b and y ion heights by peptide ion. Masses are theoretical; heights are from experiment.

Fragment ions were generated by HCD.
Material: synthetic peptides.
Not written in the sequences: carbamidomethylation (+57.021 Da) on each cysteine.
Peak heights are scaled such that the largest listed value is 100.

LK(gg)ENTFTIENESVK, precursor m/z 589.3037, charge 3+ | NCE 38
147.113, 32 (y1+)
243.140, 9 (b3++)
246.181, 16 (y2+)
333.213, 43 (y3+)
350.685, 3 (b5++)
356.229, 21 (b2+)
462.256, 18 (y4+)
485.272, 17 (b3+)
576.299, 48 (y5+)
599.315, 13 (b4+)
700.362, 42 (b5+)
705.341, 100 (y6+)
818.425, 54 (y7+)
847.431, 5 (b6+)
919.473, 62 (y8+)

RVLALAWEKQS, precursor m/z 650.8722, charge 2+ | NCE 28
106.050, 2 (y1+)
234.108, 29 (y2+)
256.177, 2 (b2+)
362.203, 28 (y3+)
369.261, 4 (b3+)
405.753, 3 (b7++)
440.298, 5 (b4+)
470.274, 1 (b8++)
491.246, 8 (y4+)
534.322, 3 (b9++)
553.382, 17 (b5+)
598.351, 100 (b10++)
624.419, 29 (b6+)
677.325, 6 (y5+)
748.362, 4 (y6+)
810.498, 27 (b7+)
939.541, 54 (b8+)
1067.636, 46 (b9+)

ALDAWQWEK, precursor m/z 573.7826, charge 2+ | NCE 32
147.113, 30 (y1+)
185.128, 44 (b2+)
276.155, 6 (y2+)
300.155, 37 (b3+)
371.193, 7 (b4+)
462.235, 38 (y3+)
590.293, 17 (y4+)
776.373, 28 (y5+)
847.410, 31 (y6+)
962.437, 100 (y7+)